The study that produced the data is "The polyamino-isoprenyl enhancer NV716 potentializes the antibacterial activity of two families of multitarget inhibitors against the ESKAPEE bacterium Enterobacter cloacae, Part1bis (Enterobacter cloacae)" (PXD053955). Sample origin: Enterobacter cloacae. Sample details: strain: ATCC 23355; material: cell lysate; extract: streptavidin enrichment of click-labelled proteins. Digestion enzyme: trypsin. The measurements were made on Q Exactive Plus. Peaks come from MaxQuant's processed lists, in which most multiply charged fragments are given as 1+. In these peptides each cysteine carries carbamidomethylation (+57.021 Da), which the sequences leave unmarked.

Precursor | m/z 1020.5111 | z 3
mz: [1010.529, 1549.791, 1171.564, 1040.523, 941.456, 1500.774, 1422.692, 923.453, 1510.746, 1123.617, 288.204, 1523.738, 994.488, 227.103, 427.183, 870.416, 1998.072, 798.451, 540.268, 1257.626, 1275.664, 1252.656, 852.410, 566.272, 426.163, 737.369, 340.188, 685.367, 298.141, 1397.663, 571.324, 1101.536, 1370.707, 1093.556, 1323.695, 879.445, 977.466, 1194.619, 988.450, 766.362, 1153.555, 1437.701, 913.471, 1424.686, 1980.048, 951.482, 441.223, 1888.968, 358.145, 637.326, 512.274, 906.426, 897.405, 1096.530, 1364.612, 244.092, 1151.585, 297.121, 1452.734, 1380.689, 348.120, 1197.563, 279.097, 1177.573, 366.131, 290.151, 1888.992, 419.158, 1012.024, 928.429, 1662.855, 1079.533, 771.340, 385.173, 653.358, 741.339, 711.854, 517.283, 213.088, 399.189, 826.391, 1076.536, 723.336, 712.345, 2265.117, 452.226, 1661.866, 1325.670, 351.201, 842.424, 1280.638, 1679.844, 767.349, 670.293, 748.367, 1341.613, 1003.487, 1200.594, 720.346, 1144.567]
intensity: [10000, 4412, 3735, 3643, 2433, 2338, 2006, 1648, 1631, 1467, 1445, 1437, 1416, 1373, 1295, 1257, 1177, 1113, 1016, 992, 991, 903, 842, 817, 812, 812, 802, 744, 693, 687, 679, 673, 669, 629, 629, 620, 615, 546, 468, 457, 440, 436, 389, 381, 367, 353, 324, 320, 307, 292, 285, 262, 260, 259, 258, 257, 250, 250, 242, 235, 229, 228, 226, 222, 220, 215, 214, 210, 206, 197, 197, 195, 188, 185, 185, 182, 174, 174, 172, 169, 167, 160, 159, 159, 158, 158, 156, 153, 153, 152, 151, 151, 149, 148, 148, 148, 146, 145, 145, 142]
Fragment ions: 1010.529 -> y9; 1549.791 -> y14; 1171.564 -> b11; 1040.523 -> b10; 941.456 -> b9; 923.453 -> b9-H2O; 1510.746 -> b14; 1123.617 -> y10; 288.204 -> y2; 227.103 -> int. PE; 427.183 -> int. PEAE; 870.416 -> b8; 798.451 -> y7; 540.268 -> int. PEAEL; 1252.656 -> y11; 852.410 -> b8-H2O; 340.188 -> int. PEL; 685.367 -> y6; 298.141 -> int. PEA; 1397.663 -> b13; 571.324 -> y5; 1323.695 -> y12; 1153.555 -> b11-H2O; 913.471 -> y8; 1888.968 -> y17; 358.145 -> int. MPE; 637.326 -> int. PELPEA; 1452.734 -> y13; 1662.855 -> y15; 771.340 -> b7; 213.088 -> int. PD; 842.424 -> a8; 670.293 -> b6
Assignment: IHTSACTVAVMPELPEAELPDINPADLR
How sure: 0.99
Molecular formula: C132H215N35O44S2
Calculated mass: 3058.5104 Da
Precursor mass error: +0.4 ppm
Cleavages seen: 18 of 27
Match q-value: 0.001
From protein: Peptide chain release factor 1 (prfA, A0AB37VKP7)
Location: 196-223
Taxon: Enterobacter cloacae
Neutral mass: 3058.511 Da